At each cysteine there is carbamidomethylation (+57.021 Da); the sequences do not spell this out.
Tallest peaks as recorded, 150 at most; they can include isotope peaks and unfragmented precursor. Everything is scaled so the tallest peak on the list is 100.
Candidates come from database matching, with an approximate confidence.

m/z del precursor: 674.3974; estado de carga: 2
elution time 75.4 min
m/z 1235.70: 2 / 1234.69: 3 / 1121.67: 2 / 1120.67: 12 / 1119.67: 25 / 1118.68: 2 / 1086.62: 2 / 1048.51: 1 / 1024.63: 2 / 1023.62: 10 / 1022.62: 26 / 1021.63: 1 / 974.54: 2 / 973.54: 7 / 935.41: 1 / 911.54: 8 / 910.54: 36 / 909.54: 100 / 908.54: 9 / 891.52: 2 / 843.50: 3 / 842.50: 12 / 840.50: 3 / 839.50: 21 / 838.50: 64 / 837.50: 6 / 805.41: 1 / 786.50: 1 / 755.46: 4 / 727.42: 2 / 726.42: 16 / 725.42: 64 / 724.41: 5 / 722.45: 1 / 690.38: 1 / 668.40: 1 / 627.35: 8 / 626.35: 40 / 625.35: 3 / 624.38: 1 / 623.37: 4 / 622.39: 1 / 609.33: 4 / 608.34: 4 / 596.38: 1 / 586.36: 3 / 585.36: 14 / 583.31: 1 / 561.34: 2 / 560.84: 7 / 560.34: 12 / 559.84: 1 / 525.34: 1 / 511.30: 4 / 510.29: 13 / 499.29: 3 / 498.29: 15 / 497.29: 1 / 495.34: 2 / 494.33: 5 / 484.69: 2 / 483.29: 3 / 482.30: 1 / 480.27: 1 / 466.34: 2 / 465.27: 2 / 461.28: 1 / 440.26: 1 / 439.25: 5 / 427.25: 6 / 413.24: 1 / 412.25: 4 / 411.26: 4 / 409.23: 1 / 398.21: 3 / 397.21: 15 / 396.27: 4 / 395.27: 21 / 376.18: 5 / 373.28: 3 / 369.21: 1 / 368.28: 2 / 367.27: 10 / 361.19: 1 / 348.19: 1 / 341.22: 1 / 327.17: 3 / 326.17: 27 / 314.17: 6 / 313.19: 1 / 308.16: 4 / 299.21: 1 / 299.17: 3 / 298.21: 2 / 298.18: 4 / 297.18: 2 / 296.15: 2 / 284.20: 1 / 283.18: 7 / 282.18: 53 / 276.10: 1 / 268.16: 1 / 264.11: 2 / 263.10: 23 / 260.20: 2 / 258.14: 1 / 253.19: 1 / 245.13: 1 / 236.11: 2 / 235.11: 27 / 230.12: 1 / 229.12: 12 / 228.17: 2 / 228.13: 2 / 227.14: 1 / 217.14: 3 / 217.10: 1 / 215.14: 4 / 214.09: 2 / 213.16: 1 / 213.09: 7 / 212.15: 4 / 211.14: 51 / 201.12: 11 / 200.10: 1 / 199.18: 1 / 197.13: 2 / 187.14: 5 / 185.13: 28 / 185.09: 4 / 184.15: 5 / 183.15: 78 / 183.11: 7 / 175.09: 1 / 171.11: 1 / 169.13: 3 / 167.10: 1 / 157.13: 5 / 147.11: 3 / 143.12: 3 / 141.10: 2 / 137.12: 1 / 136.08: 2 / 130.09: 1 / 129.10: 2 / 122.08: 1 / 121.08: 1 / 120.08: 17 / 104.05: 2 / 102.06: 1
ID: IDPLALVQAIER(+10) [0.99]
Theoretical neutral mass: 1346.7797 Da | Precursor mass error: +0.4 ppm | Explained intensity: 78% | Bonds covered: 11 of 11 | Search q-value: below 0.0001 | Protein's organism: Homo sapiens | Precursor neutral mass: 1346.780 Da | Stretches of unproven order: none
Fragment annotation:
| m/z | ion |
|---|---|
| 909.54 | y8 |
| 183.15 | int. PL-CO |
| 725.42 | y6 |
| 838.50 | y7 |
| 282.18 | int. PLA |
| 211.14 | int. PL |
| 626.35 | y5 |
| 910.54 | y8+i |
| 185.13 | y1 |
| 326.17 | b3 |
| 1022.62 | y9 |
| 1119.67 | y10 |
| 395.27 | int. PLAL |
| 839.50 | y7+i |
| 726.42 | y6+i |
| 397.21 | int. DPLA |
| 498.29 | y4 |
| 510.29 | b5 |
| 1120.67 | y10+i |
| 229.12 | b2 |
| 560.34 | y10²⁺ |
| 201.12 | a2 |
| 1023.62 | y9+i |
| 627.35 | y5+i |
| 911.54 | y8+2i |
| 560.84 | y10²⁺+i |
| 283.18 | int. PLA+i |
| 213.09 | int. DP |
| 427.25 | y3 |
| 314.17 | y2 |
| 184.15 | int. PL-CO+i |
| 439.25 | b4 |
| 494.33 | int. PLALV |
| 212.15 | int. PL+i |
| 609.33 | y5-NH3 |
| 623.37 | b6 |
| 608.34 | y5-H2O |
| 396.27 | int. PLAL+i |
| 298.18 | a3 |
| 308.16 | b3-H2O |
| 412.25 | int. ALVQ |
| 185.09 | int. DP-CO |
| 411.26 | a4 |
| 327.17 | b3+i |
| 1234.69 | y11 |
| 299.17 | int. VQA |
| 398.21 | int. DPLA+i |
| 840.50 | y7+2i |
| 499.29 | y4+i |
| 1121.67 | y10+2i |
| 228.13 | int. VQ |
| 891.52 | y8-H2O |
| 1235.70 | y11+i |
| 561.34 | y10²⁺+2i |
| 298.21 | int. LAL |
| 727.42 | y6+2i |
| 1024.63 | y9+2i |
| 495.34 | int. PLALV+i |
| 284.20 | int. ALV |
| 624.38 | b6+i |
| 213.16 | int. LV |
| 440.26 | b4+i |
| 200.10 | int. QA |
| 482.30 | a5 |
| 722.45 | b7 |
| 622.39 | int. PLALVQ |
| 313.19 | int. QAI |
| 341.22 | int. LVQ |
| 102.06 | immonium E |

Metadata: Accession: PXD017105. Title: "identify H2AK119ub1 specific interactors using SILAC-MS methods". In terms of species, the sample is from Homo sapiens. The study seeks nuclear proteins that bind specifically to nucleosomes carrying H2A lysine 119 monoubiquitination. Immobilised unmodified H2A or H2AK119ub1 mononucleosomes were incubated with SILAC light or heavy 293T nuclear extracts, and the pull-downs were combined and analysed in forward and label-swapped reverse experiments, each in duplicate. Conditions of this sample: strain: HEK293T; material: nuclear extract pull-down; extract: mononucleosome pull-down, in-gel digest; bait: H2AK119ub1 mononucleosome and unmodified H2A mononucleosome mixed. The proteins underwent trypsin digestion. Fragmentation: HCD; instrument: Q Exactive.